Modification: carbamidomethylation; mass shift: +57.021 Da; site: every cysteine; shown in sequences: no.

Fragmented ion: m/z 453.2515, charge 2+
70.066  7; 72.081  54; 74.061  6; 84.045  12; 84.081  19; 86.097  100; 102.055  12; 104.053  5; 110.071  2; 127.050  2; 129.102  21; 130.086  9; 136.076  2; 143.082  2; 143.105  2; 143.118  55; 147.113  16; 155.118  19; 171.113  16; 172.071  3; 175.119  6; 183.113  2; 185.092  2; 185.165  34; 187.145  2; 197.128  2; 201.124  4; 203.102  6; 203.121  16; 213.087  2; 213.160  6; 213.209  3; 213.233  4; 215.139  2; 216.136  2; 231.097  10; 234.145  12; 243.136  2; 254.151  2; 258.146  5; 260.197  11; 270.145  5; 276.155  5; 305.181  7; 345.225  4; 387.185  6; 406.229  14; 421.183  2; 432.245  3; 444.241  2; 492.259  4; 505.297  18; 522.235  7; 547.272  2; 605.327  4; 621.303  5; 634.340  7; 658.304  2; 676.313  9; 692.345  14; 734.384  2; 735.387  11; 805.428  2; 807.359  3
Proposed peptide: GLTEVTASK 0.99
Monoisotopic mass: 904.4866 Da | Error: +2.1 ppm | Cleavages seen: 7 of 8 | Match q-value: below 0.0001 | Measured neutral mass: 904.488 Da
Identified fragments:
70.066  7 = unknown; 72.081  54 = imm V; 74.061  6 = imm T; 84.045  12 = imm E-H2O; 84.081  19 = imm K-NH3; 86.097  100 = imm L/I; 102.055  12 = imm E; 104.053  5 = unknown; 110.071  2 = unknown; 127.050  2 = unknown; 129.102  21 = y1-H2O; 130.086  9 = y1-NH3; 136.076  2 = unknown; 143.082  2 = unknown; 143.105  2 = unknown; 143.118  55 = a2; 147.113  16 = y1; 155.118  19 = unknown; 171.113  16 = b2; 172.071  3 = unknown; 175.119  6 = unknown; 183.113  2 = internal VT-H2O; 185.092  2 = unknown; 185.165  34 = unknown; 187.145  2 = internal LT-CO; 197.128  2 = internal LT-H2O; 201.124  4 = internal VT; 203.102  6 = internal TE-CO; 203.121  16 = unknown; 213.087  2 = internal TE-H2O; 213.160  6 = unknown; 213.209  3 = unknown; 213.233  4 = unknown; 215.139  2 = internal LT; 216.136  2 = y2-H2O; 231.097  10 = internal TE; 234.145  12 = y2; 243.136  2 = unknown; 254.151  2 = b3-H2O; 258.146  5 = unknown; 260.197  11 = unknown; 270.145  5 = unknown; 276.155  5 = unknown; 305.181  7 = y3; 345.225  4 = unknown; 387.185  6 = unknown; 406.229  14 = y4; 421.183  2 = unknown; 432.245  3 = unknown; 444.241  2 = precursor-H2O^2; 492.259  4 = unknown; 505.297  18 = y5; 522.235  7 = unknown; 547.272  2 = unknown; 605.327  4 = unknown; 621.303  5 = unknown; 634.340  7 = y6; 658.304  2 = unknown; 676.313  9 = unknown; 692.345  14 = unknown; 734.384  2 = unknown; 735.387  11 = y7; 805.428  2 = unknown; 807.359  3 = unknown
Likely interfering peptide: VMEDGDLK (2+), giving y2 at 260.197, y4 at 432.245, y5 at 547.272, y6 at 676.313, y7 at 807.359

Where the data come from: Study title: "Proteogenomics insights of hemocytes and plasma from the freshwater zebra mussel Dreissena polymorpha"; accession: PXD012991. The sample derives from Dreissena polymorpha. Proteolysis was carried out with trypsin. Spectra were acquired on Q Exactive.